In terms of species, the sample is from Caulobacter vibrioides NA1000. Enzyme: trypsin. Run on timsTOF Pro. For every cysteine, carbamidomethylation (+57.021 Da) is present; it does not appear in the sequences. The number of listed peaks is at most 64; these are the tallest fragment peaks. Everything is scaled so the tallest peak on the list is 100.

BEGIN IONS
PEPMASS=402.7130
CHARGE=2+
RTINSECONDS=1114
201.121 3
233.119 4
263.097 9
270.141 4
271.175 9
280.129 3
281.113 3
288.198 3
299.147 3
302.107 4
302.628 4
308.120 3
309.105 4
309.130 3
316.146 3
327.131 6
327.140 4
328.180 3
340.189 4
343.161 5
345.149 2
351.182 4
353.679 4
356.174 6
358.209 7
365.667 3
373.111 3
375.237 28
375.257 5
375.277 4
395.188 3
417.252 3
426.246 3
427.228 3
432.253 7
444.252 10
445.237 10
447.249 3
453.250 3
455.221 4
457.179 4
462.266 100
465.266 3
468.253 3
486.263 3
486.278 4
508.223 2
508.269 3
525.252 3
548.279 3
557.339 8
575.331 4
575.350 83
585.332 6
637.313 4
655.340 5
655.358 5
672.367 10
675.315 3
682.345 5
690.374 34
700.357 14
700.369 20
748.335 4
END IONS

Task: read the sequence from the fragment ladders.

The precursor m/z of 402.7130 at charge 2+ translates to a neutral mass of 803.411 Da.

y ions in order from the C-terminus, measured from water plus a proton (19.018):
y2 288.198: +269.180 = a gap, perhaps L/I + R
y3 375.237: +87.039 = S
y4 462.266: +87.029 = S
y5 575.350: +113.084 = L/I
y6 690.374: +115.024 = D
The whole peptide (MH+) lies 114.04 above the last y ion, matching N

The steps fix NDLSS(269.180 Da), where a mass stands for residues that they leave open. L is written for L/I.

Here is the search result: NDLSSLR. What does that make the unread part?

269.180 Da is LR, whose residues add up to 269.185.
The peptide's calculated mass is 803.414 Da.

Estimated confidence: very strong
Peak assignments:
m/z 201.121: internal LS
m/z 271.175: y2-NH3
m/z 288.198: y2
m/z 343.161: b3
m/z 358.209: y3-NH3
m/z 375.237: y3
m/z 444.252: y4-H2O
m/z 445.237: y4-NH3
m/z 462.266: y4
m/z 557.339: y5-H2O
m/z 575.350: y5
m/z 672.367: y6-H2O
m/z 690.374: y6